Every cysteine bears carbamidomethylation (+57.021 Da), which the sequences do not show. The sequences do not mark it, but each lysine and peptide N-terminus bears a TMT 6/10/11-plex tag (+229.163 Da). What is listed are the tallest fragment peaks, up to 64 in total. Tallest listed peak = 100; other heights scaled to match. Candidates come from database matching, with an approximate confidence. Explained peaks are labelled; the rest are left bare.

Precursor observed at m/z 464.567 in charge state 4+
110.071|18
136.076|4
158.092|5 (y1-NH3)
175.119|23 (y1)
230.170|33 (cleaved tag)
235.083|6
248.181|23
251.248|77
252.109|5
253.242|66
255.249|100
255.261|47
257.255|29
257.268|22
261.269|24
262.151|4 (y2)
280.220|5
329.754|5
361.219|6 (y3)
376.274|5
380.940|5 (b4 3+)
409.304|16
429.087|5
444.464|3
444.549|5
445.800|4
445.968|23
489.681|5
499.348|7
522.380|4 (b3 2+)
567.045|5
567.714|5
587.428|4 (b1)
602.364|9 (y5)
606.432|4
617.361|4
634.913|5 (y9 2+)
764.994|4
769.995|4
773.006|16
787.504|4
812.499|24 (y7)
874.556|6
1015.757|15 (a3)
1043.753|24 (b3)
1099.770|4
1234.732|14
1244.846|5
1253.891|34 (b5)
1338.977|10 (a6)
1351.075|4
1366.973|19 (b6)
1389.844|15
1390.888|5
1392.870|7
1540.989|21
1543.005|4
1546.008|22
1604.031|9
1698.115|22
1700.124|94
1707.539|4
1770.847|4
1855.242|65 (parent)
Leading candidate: KVKPLLQVSR
Reliability: 0.99
Also possible: none
Mods: only the fixed ones
Matched intensity: 27%
Bonds covered: 8 of 9
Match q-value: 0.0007
Neutral mass: 1854.239 Da
Peptide ends: one end was not made by the enzyme

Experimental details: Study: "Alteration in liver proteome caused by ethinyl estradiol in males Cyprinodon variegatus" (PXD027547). organism=Cyprinodon variegatus. Sample details: run type: fraction series; material: liver; sex: male; TMT mix: 5 ethinyl estradiol 100 ng/L pools and 5 solvent control (DMSO) pools; time: 7 days exposure. Proteins were proteolysed with trypsin. Measured on LTQ Orbitrap Elite.